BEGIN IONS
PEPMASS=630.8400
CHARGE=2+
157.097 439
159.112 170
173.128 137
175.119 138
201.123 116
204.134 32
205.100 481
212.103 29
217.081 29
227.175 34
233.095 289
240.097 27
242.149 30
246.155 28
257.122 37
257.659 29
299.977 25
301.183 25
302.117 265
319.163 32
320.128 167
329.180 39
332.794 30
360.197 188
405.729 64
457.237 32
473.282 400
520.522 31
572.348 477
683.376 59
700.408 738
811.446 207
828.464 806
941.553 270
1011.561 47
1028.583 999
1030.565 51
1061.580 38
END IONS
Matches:
- TMSLQQVINAR: almost certain
Explained intensity: 85%
Bonds covered: 9 of 10
What each peak is: 1028.583 = y9; 828.464 = y7; 700.408 = y6; 205.100 = a2; 572.348 = y5; 473.282 = y4; 233.095 = b2; 941.553 = y8; 302.117 = b3-H2O; 811.446 = y7-NH3; 360.197 = y3; 320.128 = b3; 175.119 = y1; 173.128 = internal SL-CO; 201.123 = internal SL; 683.376 = y6-NH3; 1011.561 = y9-NH3; 329.180 = internal SLQ; 257.122 = internal QQ; 457.237 = internal SLQQ; 242.149 = internal LQ; 246.155 = y2

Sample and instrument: Taxon: Homo sapiens. Protein digestion was performed with trypsin. Instrument for these spectra: Q Exactive. Multiply charged fragments may be listed at their singly charged m/z, since the data were charge-deconvoluted.